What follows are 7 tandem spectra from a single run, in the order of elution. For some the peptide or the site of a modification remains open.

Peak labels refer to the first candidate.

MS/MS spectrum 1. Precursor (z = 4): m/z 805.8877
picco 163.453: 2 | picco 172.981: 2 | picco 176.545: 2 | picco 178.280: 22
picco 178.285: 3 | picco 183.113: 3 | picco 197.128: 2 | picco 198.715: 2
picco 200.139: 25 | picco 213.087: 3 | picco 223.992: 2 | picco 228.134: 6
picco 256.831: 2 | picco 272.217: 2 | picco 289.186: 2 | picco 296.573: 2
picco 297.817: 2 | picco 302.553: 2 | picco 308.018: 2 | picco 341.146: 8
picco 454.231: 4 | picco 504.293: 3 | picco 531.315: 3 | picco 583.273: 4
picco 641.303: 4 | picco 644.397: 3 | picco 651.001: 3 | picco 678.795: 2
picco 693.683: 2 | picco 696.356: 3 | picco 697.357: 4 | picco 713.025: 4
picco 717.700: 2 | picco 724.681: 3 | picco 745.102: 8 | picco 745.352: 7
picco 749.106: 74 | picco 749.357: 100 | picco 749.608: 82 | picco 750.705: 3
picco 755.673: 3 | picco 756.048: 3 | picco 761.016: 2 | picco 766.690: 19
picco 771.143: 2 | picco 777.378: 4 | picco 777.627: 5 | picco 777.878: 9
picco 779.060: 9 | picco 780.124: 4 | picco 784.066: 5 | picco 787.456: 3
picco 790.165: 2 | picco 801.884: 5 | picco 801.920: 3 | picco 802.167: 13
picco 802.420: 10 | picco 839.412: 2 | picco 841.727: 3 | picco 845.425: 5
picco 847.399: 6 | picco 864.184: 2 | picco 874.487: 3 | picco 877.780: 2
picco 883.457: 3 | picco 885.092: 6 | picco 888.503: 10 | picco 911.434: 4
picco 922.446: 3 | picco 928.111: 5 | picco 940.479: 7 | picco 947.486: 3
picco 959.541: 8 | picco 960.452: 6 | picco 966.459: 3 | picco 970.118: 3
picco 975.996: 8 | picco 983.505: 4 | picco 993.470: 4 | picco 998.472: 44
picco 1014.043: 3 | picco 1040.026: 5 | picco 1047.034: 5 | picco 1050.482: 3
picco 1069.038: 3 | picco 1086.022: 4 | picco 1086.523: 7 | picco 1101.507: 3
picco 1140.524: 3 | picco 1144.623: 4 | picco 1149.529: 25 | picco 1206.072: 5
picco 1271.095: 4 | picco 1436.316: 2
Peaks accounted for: y7 845.425; y8 960.452; y11 2+ 641.303; y16 2+ 911.434; y18 2+ 1050.482; y20 2+ 1149.529; y20 3+ 766.690; y21 2+ 1206.072; y22 3+ 847.399; y23 3+ 885.092; y26 3+ 998.472; y26 4+ 749.106; y27 4+ 777.378; b2 228.134; y20-H2O 2+ 1140.524; a2 200.139; PDQ internal 341.146; LPDQ internal 454.231; PDQLE internal 583.273; PDQLEL internal 696.356; y26 4+ isotope 749.357; y26 4+ 2nd isotope 749.608; y27 4+ isotope 777.627; y27 4+ 2nd isotope 777.878
Proposed sequence: NLPDQLELPTDYSRPAEPSHDGDTIHFR
Estimated confidence: 90%
Runners-up: n/a
PTMs: none
Protein: Dimodular nonribosomal peptide synthase (dhbF, P45745)
Protein positions: 1250-1277
Protein's organism: Bacillus subtilis
Residues the ladder does not order: P3-Q5, P9-T10, D11-Y12, S13-E17, P18-H20, G22-R28

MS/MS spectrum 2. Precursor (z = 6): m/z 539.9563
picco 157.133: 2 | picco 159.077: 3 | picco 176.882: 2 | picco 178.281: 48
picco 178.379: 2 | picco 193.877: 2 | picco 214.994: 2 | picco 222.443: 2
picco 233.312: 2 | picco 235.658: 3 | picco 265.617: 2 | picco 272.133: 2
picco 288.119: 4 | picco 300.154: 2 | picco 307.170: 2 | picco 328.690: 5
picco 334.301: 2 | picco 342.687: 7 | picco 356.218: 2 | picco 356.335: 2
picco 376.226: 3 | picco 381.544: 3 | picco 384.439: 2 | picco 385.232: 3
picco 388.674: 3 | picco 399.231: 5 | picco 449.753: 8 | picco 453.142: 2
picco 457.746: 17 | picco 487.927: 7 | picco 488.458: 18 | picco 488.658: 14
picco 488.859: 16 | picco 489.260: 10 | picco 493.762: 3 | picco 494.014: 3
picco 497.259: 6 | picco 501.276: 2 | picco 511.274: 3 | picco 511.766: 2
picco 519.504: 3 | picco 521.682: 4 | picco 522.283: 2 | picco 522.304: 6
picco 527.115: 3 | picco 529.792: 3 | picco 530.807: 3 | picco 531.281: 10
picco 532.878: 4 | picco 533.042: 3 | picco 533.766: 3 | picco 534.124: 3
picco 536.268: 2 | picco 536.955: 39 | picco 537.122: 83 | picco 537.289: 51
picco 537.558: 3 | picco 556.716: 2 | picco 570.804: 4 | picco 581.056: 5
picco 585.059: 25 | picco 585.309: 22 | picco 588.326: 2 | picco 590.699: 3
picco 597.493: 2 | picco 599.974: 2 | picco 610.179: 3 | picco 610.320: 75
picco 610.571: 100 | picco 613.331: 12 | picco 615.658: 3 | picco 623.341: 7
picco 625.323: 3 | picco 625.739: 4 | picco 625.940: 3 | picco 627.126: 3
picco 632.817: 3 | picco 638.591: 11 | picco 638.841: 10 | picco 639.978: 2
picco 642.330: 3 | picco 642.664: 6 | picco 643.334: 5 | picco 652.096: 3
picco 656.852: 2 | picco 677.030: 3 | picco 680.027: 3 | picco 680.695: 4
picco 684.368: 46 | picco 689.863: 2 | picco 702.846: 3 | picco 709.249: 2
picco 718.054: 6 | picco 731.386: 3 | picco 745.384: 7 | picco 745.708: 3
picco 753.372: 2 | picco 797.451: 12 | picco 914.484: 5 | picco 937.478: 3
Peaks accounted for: y4 522.304; y8 914.484; y8 2+ 457.746; y9 2+ 531.281; y11 2+ 623.341; y17 3+ 642.330; y18 3+ 680.027; b3 399.231; b5 613.331; b5 2+ 307.170; b6 684.368; b6 2+ 342.687; b7 797.451; b8 2+ 449.753; b16 3+ 585.309; b17-NH3 2+ 937.478; precursor-H2O 6+ 536.955; precursor-NH3 6+ 537.122; TGE internal 288.119; DAL internal 300.154; EIL internal 356.218; precursor-NH3 6+ isotope 537.289; y17 3+ isotope 642.664
Proposed sequence: IREVDALTGEILGDRDHVAIFPASHFVTR
Estimated confidence: 90%
Runners-up: n/a
PTMs: none
Protein: UvrABC system protein B (uvrB, P37954)
Protein positions: 224-252
Protein's organism: Bacillus subtilis
Residues the ladder does not order: I1-E3, V4-D5, G9-I11, G13-D16, H17-V18, A19-I20, P22-H25, F26-R29

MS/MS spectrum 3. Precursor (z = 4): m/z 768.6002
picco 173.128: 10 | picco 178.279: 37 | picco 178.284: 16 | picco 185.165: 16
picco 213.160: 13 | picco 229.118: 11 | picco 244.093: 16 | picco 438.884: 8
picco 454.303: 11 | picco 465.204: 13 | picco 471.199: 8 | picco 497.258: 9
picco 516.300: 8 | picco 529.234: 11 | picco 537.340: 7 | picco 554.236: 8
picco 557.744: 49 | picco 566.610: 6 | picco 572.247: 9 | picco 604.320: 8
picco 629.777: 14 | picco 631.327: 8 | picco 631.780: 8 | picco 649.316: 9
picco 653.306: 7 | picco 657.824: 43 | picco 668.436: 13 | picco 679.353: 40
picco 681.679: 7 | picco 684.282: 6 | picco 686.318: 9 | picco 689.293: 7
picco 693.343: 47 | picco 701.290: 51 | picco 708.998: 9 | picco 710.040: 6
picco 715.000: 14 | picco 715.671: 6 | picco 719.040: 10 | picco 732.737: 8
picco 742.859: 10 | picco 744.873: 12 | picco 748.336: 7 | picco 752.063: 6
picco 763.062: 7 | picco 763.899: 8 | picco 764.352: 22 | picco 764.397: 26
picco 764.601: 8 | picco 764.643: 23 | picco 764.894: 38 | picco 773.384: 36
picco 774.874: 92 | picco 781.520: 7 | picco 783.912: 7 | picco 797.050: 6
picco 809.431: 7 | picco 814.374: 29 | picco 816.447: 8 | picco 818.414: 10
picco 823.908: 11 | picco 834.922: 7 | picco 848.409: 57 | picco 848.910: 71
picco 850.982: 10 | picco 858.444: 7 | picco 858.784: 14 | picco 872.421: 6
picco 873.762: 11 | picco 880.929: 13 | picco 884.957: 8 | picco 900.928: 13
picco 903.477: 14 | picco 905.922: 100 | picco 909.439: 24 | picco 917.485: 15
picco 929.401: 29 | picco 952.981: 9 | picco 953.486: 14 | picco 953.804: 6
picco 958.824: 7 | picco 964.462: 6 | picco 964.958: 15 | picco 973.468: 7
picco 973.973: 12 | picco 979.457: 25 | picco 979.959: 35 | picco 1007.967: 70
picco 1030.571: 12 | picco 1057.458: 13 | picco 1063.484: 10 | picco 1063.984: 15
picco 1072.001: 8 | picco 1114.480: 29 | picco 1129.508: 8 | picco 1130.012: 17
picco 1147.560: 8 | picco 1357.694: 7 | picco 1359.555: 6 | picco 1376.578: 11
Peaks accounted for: y4 516.300; y5 631.327; y11 2+ 657.824; y11 3+ 438.884; y12 2+ 693.343; y13 2+ 774.874; y14 2+ 848.409; y15 2+ 905.922; y16 2+ 979.457; y16 3+ 653.306; y17 2+ 1007.967; y18 2+ 1072.001; y18 3+ 715.000; y19 2+ 1129.508; b4 471.199; b5 572.247; b6 701.290; b7 814.374; b8 929.401; b8 2+ 465.204; b9 1057.458; b9 2+ 529.234; b10 1114.480; b10 2+ 557.744; b12 1376.578; y11-NH3 2+ 649.316; y18-NH3 2+ 1063.484; b5-H2O 554.236; b12-NH3 1359.555; LD internal 229.118; DQ internal 244.093; y14 2+ isotope 848.910; y16 2+ isotope 979.959; y18-NH3 2+ isotope 1063.984; y19 2+ isotope 1130.012
Proposed sequence: HGEFTELDQGFDFYAPQTLEDDQGRR
Estimated confidence: 99%
Runners-up: n/a
PTMs: none
Protein: Sucrose-6-phosphate hydrolase (sacA, P07819)
Protein positions: 269-294
Protein's organism: Bacillus subtilis
Residues the ladder does not order: H1-F4, P16-D21, Q23-R26

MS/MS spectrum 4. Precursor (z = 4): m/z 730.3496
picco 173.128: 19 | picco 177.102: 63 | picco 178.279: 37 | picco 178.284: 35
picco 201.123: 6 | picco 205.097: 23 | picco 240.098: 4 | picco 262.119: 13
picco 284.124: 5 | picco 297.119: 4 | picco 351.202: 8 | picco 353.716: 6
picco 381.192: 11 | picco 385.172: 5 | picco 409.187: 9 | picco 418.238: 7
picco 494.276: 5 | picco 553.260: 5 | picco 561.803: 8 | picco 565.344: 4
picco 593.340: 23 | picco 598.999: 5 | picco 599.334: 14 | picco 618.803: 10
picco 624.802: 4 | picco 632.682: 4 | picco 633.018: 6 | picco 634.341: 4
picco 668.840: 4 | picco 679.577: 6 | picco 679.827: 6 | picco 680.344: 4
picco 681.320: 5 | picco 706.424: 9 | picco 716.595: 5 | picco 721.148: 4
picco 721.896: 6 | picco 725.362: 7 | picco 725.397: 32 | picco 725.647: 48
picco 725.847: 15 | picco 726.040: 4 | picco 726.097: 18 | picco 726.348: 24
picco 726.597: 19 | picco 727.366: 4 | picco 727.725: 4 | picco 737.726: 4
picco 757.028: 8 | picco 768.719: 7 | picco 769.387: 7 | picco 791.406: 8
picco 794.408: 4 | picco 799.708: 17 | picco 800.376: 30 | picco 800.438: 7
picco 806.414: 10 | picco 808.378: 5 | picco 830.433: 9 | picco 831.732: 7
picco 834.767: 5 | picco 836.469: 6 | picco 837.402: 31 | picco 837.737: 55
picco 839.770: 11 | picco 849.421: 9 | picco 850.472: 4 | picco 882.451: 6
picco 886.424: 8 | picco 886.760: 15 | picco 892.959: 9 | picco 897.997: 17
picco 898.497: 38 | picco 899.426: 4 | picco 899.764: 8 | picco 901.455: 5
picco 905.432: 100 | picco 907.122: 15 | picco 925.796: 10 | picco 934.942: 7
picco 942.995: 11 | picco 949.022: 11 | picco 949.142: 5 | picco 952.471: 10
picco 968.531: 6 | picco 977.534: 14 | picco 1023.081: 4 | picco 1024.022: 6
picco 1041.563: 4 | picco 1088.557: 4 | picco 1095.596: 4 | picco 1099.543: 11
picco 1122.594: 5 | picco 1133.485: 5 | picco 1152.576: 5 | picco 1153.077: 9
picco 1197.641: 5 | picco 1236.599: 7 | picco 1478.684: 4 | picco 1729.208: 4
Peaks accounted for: y3 351.202; y5 553.260; y6 681.320; y7 794.408; y9 952.471; y10 1099.543; y11 1236.599; y11 2+ 618.803; y14 2+ 791.406; y17 2+ 934.942; y21 3+ 799.708; y22 3+ 837.402; y23 3+ 886.424; y24 3+ 905.432; b2 205.097; b3 262.119; b4 409.187; a2 177.102; a4 381.192; precursor-H2O 4+ 725.847; precursor-NH3 4+ 726.097; precursor-NH3 4+ isotope 726.348; precursor-NH3 4+ 2nd isotope 726.597; y22 3+ isotope 837.737; y23 3+ isotope 886.760
Proposed sequence: GFGFIERENGDDVFVHFSAIQSDGFK
Estimated confidence: 99%
Runners-up: n/a
PTMs: none
Protein: Cold shock protein CspC (cspC, P39158)
Protein positions: 14-39
Protein's organism: Bacillus subtilis
Residues the ladder does not order: G1-F2, E6-N9, G10-D12, V13-V15, S18-A19, S22-D23, G24-K26

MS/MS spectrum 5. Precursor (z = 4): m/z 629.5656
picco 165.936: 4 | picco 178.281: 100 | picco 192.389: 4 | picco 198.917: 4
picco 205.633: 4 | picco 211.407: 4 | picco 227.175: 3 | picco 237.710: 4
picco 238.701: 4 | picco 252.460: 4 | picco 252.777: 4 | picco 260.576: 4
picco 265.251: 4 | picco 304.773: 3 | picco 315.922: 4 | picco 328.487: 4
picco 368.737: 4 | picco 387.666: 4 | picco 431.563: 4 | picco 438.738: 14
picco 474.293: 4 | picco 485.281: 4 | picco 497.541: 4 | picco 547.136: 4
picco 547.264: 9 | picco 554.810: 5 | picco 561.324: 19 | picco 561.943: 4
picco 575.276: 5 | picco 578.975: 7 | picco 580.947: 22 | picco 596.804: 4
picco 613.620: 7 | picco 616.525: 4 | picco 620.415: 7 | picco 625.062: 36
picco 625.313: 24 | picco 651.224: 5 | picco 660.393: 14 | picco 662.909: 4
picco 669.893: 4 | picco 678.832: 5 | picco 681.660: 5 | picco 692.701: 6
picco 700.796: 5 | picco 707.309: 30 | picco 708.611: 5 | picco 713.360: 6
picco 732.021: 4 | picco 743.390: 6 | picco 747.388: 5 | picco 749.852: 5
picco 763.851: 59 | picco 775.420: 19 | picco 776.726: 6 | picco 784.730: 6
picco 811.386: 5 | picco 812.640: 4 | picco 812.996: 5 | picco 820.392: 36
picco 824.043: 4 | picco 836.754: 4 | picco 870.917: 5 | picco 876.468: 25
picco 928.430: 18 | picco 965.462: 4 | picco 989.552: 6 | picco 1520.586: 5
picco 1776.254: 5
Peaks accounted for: y4 474.293; y5 561.324; y6 660.393; y7 775.420; y8 876.468; y8 2+ 438.738; y9 989.552; y21 3+ 784.730; b12 2+ 707.309; b13 2+ 763.851; b14 2+ 820.392; b14 3+ 547.264; b15 2+ 870.917; b15 3+ 580.947; b16 2+ 928.430; b14-H2O 2+ 811.386; precursor-H2O 4+ 625.062; precursor-NH3 4+ 625.313; LL internal 227.175
Proposed sequence: YGSDKPDTRFDMLLTDVSDIVK
Estimated confidence: 90%
Runners-up: n/a
PTMs: none
Protein: Aspartate--tRNA(Asp/Asn) ligase (aspS, O32038)
Protein positions: 286-307
Protein's organism: Bacillus subtilis
Residues the ladder does not order: G2-M12, D19-K22

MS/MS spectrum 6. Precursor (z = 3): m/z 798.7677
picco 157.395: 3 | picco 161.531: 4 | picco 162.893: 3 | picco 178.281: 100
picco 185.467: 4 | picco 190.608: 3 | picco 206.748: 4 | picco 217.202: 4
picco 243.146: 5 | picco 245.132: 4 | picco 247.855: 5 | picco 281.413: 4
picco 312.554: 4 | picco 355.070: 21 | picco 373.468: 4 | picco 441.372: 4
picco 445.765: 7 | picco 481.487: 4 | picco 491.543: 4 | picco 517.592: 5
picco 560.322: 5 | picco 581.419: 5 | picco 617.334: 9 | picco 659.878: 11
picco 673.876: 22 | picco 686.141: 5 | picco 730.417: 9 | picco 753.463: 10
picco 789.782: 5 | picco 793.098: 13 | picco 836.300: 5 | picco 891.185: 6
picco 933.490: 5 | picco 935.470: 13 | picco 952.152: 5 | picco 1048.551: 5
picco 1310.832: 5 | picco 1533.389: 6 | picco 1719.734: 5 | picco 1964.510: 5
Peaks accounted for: y9 935.470; y10 1048.551; b7 753.463; b8 2+ 445.765; b11 2+ 617.334; b12 2+ 673.876; b13 2+ 730.417; precursor-NH3 3+ 793.098
Proposed sequence: KANQVLVHIDDLLTAAESSIEK
Estimated confidence: 60%
Runners-up: n/a

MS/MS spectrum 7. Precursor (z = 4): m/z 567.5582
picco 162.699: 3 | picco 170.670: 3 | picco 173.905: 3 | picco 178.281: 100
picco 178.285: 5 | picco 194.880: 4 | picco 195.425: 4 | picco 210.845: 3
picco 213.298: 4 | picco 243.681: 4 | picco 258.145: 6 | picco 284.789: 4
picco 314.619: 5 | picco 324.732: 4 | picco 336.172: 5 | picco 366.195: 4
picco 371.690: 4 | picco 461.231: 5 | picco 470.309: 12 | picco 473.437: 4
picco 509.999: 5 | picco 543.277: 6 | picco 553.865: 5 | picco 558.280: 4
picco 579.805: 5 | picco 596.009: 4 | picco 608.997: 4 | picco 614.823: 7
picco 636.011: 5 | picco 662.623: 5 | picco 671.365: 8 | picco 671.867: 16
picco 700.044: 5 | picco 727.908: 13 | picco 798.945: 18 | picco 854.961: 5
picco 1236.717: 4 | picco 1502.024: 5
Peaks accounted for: y10 2+ 614.823; y11 2+ 671.365; y12 2+ 727.908; y14 2+ 798.945; b5 543.277; b6 2+ 336.172; b7 2+ 371.690
Proposed sequence: DKDAIQAALLAVEVC[+71.0371]AFYKK
Estimated confidence: 90%
Runners-up: n/a
Protein: Phosphoglucomutase (pgcA, P18159)
Protein positions: 416-435
Protein's organism: Bacillus subtilis

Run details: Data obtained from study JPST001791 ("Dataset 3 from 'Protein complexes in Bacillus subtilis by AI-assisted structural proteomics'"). The sample material stems from Bacillus subtilis subsp. subtilis str. 168. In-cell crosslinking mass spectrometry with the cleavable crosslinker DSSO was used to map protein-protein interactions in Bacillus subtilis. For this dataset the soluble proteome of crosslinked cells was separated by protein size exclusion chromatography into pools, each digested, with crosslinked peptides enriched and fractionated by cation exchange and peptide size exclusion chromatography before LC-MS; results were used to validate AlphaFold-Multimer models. Cells crosslinked in suspension with DSSO, lysed; soluble proteome fractionated by protein SEC into pools; tryptic digestion; crosslinked peptides enriched by SCX and separated by peptide SEC; Orbitrap Fusion Lumos or Q Exactive HF LC-MS/MS. The sample: strain: 168; material: cells, soluble proteome; treatment: in-cell crosslinking with DSSO; extract: crosslinked peptides enriched by cation exchange and size exclusion chromatography. The proteins underwent trypsin digestion. MS/MS acquired on Orbitrap Fusion Lumos.